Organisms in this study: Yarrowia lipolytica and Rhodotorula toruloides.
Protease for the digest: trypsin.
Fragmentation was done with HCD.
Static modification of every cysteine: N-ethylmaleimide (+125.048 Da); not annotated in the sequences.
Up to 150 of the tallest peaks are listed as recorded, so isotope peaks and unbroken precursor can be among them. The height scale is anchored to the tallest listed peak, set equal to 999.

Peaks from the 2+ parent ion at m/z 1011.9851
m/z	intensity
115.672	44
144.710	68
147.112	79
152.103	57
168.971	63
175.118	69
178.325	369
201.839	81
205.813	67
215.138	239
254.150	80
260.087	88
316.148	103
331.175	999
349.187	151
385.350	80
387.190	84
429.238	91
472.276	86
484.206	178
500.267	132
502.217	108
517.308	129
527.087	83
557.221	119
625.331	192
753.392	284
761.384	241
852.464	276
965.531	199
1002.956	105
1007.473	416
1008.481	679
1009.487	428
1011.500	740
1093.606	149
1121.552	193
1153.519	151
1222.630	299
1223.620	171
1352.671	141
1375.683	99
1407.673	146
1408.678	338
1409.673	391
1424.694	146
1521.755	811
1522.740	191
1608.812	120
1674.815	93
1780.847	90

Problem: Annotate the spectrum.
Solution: y1 at 147.112, y2 at 349.187, y4 at 625.331, y5 at 753.392, y6 at 852.464, y7 at 965.531, y8 at 1093.606, y9 at 1222.630, y11 at 1424.694, y12 at 1521.755, y12^2+ at 761.384, y13 at 1608.812, y15 at 1780.847, b5 at 502.217, b15 at 1674.815, y2-18 at 331.175, y11-17 at 1407.673, b5-18 at 484.206, b11-18 at 1153.519, a2 at 215.138, GDS internal at 260.087, PSDEQ internal at 557.221

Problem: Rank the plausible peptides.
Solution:
- ELGDSPSDEQIVQYIW(+15.99)K (confidence 90%)

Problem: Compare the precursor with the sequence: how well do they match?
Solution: The expected m/z is 1011.9864, making the error -1.3 ppm.

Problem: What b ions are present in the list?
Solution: b5 and b15.